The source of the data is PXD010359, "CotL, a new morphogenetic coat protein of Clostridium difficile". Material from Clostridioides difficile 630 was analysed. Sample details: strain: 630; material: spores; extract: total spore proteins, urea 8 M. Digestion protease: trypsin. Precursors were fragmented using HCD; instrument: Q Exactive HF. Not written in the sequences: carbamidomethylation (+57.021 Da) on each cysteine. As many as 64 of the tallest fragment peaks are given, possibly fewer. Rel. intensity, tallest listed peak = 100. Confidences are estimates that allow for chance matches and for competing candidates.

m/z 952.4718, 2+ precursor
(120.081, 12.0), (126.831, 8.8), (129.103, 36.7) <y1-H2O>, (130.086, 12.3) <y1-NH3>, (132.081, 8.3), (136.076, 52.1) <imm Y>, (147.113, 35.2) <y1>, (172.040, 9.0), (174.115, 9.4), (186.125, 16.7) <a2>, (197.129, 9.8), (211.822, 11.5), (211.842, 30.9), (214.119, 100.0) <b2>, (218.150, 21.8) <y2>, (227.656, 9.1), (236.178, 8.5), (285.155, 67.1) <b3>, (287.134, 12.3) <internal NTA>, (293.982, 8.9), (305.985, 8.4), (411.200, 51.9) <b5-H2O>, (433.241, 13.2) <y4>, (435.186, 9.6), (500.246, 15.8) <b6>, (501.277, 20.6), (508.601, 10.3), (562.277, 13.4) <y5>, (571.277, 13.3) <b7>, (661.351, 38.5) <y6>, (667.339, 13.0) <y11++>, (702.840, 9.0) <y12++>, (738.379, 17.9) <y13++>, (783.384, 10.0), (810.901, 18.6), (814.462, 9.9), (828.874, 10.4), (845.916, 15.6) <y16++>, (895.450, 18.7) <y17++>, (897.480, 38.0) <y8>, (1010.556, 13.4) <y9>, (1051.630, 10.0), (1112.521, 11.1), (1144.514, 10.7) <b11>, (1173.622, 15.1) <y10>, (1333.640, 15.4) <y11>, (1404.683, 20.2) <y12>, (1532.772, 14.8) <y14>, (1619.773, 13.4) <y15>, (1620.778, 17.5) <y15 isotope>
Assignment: (+43.01)-AVASGAACYLHVVENTAK
Assignment confidence: 90%
Modified residues: carbamylation on the N-terminus
Formula: C81H130N24O27S
Error: +1.7 ppm
Bond coverage: 16 of 17
Source protein: Carbon monoxide dehydrogenase (cooS, Q18CR1)
Organism: Clostridioides difficile